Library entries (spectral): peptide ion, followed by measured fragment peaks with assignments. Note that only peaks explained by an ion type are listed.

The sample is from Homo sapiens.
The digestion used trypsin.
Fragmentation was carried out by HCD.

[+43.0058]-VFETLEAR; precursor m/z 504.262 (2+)
-----
120.081(44.8) [F immonium]
143.082(34.4) [b1+]
158.093(6.3) [y1-NH3+]
175.119(26.8) [y1+]
187.144(6.2) [int. TL-CO]
215.139(8.1) [int. TL]
229.130(8.6) [y2-NH3+]
246.156(50.0) [y2+]
249.123(17.0) [int. FE-CO]
277.118(20.5) [int. FE]
290.150(10.3) [b2+]
358.173(4.8) [y3-NH3+]
360.156(10.3) [int. FET-H2O]
375.199(22.7) [y3+]
378.166(13.2) [int. FET]
488.283(30.4) [y4+]
571.319(8.1) [y5-H2O+]
589.331(83.7) [y5+]
700.363(35.3) [y6-H2O+]
718.373(84.9) [y6+]
847.432(13.9) [y7-H2O+]
865.442(100.0) [y7+]
-----
Estimated probability: 99%

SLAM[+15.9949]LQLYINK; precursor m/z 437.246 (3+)
-----
129.103(27.8) [y1-H2O+]
130.087(8.7) [y1-NH3+]
136.077(45.4) [Y immonium]
147.114(14.6) [y1+]
173.129(100.0) [a2+]
201.124(29.1) [b2+]
219.081(35.1) [int. AM[+15.9949]]
228.135(5.9) [int. IN]
242.151(6.5) [int. LQ]
243.146(9.0) [y2-H2O+]
244.130(18.4) [y2-NH3+]
249.161(30.4) [int. LY-CO]
261.157(63.7) [y2+]
272.162(29.9) [b3+]
277.156(18.6) [int. LY]
332.165(10.8) [int. LAM[+15.9949]]
357.215(5.7) [y3-NH3+]
374.242(31.3) [y3+]
401.187(13.0) [b4-H2O+]
419.199(37.8) [b4+]
468.285(10.7) [b5-CH4SO+]
504.286(8.5) [a5+]
514.275(6.0) [b5-H2O+]
532.281(13.6) [b5+]
537.306(42.5) [y4+]
650.391(32.0) [y5+]
761.424(11.5) [y6-NH3+]
891.538(10.1) [y7+]
-----
Estimated probability: 99%

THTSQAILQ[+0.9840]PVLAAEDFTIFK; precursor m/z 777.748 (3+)
-----
120.081(7.8) [F immonium]
129.103(11.4) [y1-H2O+]
130.087(10.9) [y1-NH3+]
147.113(16.0) [y1+]
157.134(10.0) [int. AI-CO]
169.134(68.1) [int. PV-CO]
185.129(13.1) [int. AI]
197.129(55.6) [int. PV]
239.114(12.1) [b2+]
243.133(13.9) [int. LQ[+0.9840]]
276.171(8.0) [y2-H2O+]
294.181(49.8) [y2+]
310.213(36.0) [int. PVL]
381.250(15.6) [int. PVLA]
407.266(22.5) [y3+]
452.287(7.5) [int. PVLAA]
508.314(29.5) [y4+]
626.289(34.3) [b6+]
655.381(24.2) [y5+]
675.869(11.4) [y12++]
721.366(16.2) [b7-H2O+]
739.374(75.2) [b7+]
770.409(33.8) [y6+]
852.456(36.4) [b8+]
899.451(57.3) [y7+]
963.495(17.5) [b9-H2O+]
970.487(100.0) [y8+]
981.502(98.9) [b9+]
1041.526(94.2) [y9+]
1154.610(65.3) [y10+]
1177.617(19.3) [b11+]
1350.732(46.7) [y12+]
-----
Estimated probability: 99%

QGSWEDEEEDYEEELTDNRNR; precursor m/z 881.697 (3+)
-----
159.092(27.8) [W immonium]
168.077(6.7) [b2-H2O+]
169.061(6.4) [b2-NH3+]
186.088(13.0) [b2+]
246.123(7.9) [int. SW-CO]
255.109(11.4) [b3-H2O+]
273.119(8.6) [b3+]
274.118(12.3) [int. SW]
280.157(12.7) [y4++]
442.172(18.7) [b4-NH3+]
444.738(5.3) [y7++]
559.307(18.3) [y4+]
685.251(5.7) [b6-H2O+]
719.831(34.1) [y11++]
777.353(11.2) [y12++]
777.848(13.1) [y12++ M+1]
841.862(12.8) [y13++]
842.364(15.4) [y13++ M+1]
875.695(56.5) [p-H2O+++]
876.026(100.0) [p-NH3+++]
897.384(5.7) [y14-H2O++]
906.392(22.4) [y14++]
961.906(8.8) [y15-H2O++]
962.408(19.5) [y15-NH3++]
970.907(31.2) [y15++]
1019.417(8.5) [y16-H2O++]
1028.425(68.7) [y16++]
1083.943(21.0) [y17-H2O++]
1092.947(45.4) [y17++]
1185.996(15.6) [y18++]
1229.516(14.2) [y19++]
1258.023(10.7) [y20++]
-----
Estimated probability: 99%